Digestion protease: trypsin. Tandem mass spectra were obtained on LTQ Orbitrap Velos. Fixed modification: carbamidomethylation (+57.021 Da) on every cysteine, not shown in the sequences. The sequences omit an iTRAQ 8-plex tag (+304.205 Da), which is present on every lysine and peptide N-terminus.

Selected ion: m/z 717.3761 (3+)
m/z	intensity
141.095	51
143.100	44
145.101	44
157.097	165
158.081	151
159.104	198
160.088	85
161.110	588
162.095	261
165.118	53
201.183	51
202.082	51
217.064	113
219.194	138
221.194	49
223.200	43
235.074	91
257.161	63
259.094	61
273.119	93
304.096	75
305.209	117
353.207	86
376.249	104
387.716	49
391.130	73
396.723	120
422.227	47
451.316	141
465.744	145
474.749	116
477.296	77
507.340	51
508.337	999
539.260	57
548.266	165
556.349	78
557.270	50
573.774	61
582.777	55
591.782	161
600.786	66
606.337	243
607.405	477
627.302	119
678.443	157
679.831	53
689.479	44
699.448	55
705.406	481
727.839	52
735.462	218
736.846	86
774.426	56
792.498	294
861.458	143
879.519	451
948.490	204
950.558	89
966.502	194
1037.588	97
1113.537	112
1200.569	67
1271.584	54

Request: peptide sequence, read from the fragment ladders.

The precursor ion at m/z 717.3761 carries charge 3+, so its neutral mass is 2149.106 Da.

y ladder as read from the C-terminus, with water plus a proton (19.018) as the base:
y1 451.316: +432.298 = K(+304.21)
y2 508.337: +57.021 = G
y3 607.405: +99.068 = V
y4 678.443: +71.038 = A
y5 735.462: +57.019 = G
y7 879.519: +144.057 = a gap consistent with G + S
y8 950.558: +71.039 = A
y9 1037.588: +87.030 = S
Difference between MH+ and the last y ion: 1112.53 = a gap, left open

Beginning at a proton (1.007), read the b ions from the N-terminus:
b1 376.249: +375.242 = A with the terminal +304.21
b2 477.296: +101.047 = T
b3 606.337: +129.041 = E
b4 705.406: +99.069 = V
b? 966.502: +261.096 = a gap consistent with C(+57.02) + T, or F + N, or M(+15.99) + N
b? 1113.537: +147.035 = M(+15.99)
b? 1200.569: +87.032 = S

Result: ATEV{261.096}M(ox)SA{144.057}GAVGK, incomplete where a mass is shown.

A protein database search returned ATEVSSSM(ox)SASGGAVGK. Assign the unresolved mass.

Gap 261.096 -> SSS (261.096)
Gap 144.057 -> SG (144.053)
Its calculated mass is 2149.115 Da, and the precursor gives 2149.106.

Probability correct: 99%
Ion assignments: y1 at 451.316, y2 at 508.337, y3 at 607.405, y4 at 678.443, y5 at 735.462, y7 at 879.519, y8 at 950.558, y9 at 1037.588, b1 at 376.249, b2 at 477.296, b3 at 606.337, b4 at 705.406, b7 at 966.502, b8 at 1113.537, b9 at 1200.569, b5-H2O at 774.426, b6-H2O at 861.458, b7-H2O at 948.490, internal-VG at 157.097, internal-SGG at 202.082, internal-SM(ox)-H2O at 217.064, internal-SM(ox) at 235.074, internal-ASGG at 273.119, cleaved tag at 305.209